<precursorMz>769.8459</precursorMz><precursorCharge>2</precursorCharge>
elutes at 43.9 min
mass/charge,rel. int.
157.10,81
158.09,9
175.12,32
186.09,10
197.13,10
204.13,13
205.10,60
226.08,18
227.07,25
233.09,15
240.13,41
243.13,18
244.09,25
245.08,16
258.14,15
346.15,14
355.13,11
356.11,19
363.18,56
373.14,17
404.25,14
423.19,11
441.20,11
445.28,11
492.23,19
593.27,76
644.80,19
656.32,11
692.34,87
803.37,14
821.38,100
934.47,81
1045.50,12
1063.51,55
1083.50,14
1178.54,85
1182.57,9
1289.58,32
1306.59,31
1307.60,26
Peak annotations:
175.12: y1
363.18: y3
492.23: y4
593.27: y5
692.34: y6
821.38: y7
934.47: y8
1063.51: y9
1178.54: y10
1306.59: y11
233.09: b2
158.09: y1-17
346.15: y3-17
803.37: y7-18
1045.50: y9-18
644.80: y11-18^2
205.10: a2
227.07: DE-18 internal
243.13: EL internal
244.09: QD internal
245.08: DE internal
355.13: QDE-18 internal
373.14: QDE internal
Possible peptides:
1. TMQDELEVTEGMR, confident
Mods: none
Elemental formula: C61H103N17O25S2
Monoisotopic mass: 1537.6752 Da
Precursor error: +1.3 ppm
Intensity explained: 72%
Bond coverage: 10 of 12
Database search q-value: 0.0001
Protein: Heat shock protein 60 (MMYC01_201385, A0A175WCI9)
Species: Madurella mycetomatis
Measured neutral mass: 1537.677 Da
Order not shown by the fragments: T1-M2, G11-M12

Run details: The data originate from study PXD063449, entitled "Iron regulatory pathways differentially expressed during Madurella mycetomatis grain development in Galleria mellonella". The sample was sourced from Madurella mycetomatis. Conditions of this sample: strain: MM55; material: mycelia; treatment: iron limitation; time: 7 days; medium: iron-deplete yeast nitrogen base with glucose and glutamine, pH 6.5; extract: SDS lysate, FASP tryptic digest. Proteins were subjected to digestion with trypsin. Run on Q Exactive, fragmented with HCD.